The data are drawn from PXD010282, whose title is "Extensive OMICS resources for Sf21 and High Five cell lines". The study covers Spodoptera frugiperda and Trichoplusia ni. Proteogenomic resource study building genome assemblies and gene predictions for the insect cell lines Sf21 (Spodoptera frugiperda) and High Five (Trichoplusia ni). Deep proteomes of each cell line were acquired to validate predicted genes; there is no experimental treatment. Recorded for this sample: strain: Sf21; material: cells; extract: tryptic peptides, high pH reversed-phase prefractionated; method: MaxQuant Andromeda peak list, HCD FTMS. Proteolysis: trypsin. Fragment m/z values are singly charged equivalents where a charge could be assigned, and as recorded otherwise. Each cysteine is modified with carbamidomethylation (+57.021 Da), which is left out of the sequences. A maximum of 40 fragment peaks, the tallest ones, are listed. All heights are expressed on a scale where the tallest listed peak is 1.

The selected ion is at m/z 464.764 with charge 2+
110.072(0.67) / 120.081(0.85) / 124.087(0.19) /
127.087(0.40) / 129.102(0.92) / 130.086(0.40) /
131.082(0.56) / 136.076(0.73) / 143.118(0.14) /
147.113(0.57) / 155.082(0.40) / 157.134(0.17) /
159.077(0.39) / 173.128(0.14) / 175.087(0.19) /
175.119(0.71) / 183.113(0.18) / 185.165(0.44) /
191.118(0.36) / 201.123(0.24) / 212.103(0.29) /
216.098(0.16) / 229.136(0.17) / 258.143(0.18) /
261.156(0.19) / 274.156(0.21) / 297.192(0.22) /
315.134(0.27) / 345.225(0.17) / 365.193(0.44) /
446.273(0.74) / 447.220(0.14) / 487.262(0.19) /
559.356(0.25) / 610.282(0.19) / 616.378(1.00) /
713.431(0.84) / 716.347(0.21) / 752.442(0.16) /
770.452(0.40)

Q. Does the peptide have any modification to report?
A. No reportable modification.

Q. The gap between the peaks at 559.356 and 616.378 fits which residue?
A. The separation is 57.022, consistent with glycine (G) at residue mass 57.021.

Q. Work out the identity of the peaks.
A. 131.082 a2, 159.077 b2, 175.119 y1, 212.103 int(GPG), 216.098 b3, 345.225 y3, 446.273 y4, 559.356 y5, 616.378 y6, 713.431 y7, 752.442 y8-H2O, 770.452 y8

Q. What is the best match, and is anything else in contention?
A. SAGPGLTVAR (99%)